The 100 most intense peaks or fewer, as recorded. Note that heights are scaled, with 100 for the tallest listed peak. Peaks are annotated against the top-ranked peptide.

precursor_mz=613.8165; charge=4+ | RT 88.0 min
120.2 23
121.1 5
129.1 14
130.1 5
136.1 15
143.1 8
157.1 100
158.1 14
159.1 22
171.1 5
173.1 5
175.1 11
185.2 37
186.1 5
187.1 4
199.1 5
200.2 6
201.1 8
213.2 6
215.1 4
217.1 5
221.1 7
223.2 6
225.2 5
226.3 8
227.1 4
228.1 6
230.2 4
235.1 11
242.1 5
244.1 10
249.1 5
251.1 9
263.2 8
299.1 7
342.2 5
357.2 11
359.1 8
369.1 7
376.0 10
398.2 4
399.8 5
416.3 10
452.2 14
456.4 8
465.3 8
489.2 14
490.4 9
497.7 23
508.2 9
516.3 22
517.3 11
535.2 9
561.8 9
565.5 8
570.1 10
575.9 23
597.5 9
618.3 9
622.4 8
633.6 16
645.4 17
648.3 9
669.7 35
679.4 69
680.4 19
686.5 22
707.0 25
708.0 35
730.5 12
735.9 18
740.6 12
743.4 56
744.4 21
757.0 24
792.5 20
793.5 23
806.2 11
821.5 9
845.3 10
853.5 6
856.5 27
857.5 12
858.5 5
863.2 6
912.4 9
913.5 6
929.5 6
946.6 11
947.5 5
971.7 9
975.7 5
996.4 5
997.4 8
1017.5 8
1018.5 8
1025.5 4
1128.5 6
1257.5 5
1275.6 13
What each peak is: y1 +R = 175.1, y4 +PM[Oxidation]P = 516.3, y6 +GI = 686.5, y7 +G = 743.4, y8 +L = 856.5, y10++ +EH = 561.8, y11++ +A = 597.5, y16++ = 853.5, y17++ +W = 946.6, y19+++ +GG = 669.7, y20+++ +D = 708.0, y21+++ +F = 757.0, b2 +AL = 185.2, b14++ = 730.5, b18++ = 912.4, b20++ +IP = 1017.5, b11-H2O = 1128.5, a2 or y1-H2O = 157.1, imm F = 120.2, imm W = 159.1, y7 iso1 = 744.4, y8 iso1 = 857.5
Putative IDs:
* ALFDGGWDKVGLAEHLGGIPM[Oxidation]PR	99%
Chemical formula: C111H170N30O31S | Mass error: -0.0 ppm | Matched intensity: 40% | Bonds covered: 15 of 22 | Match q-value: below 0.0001 | Species: Mycolicibacterium smegmatis | Measured neutral mass: 2451.237 Da

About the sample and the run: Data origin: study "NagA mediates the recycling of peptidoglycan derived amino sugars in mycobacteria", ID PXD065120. The analysed material came from Mycolicibacterium smegmatis. Conditions of this sample: material: whole cells; medium: Middlebrook 7H9; time: mid-exponential phase (OD600 0.8); genotype: nagA deletion mutant. Cleaved with trypsin. Acquisition instrument: Orbitrap Fusion. Expect fragment mass errors of up to 0.5 m/z.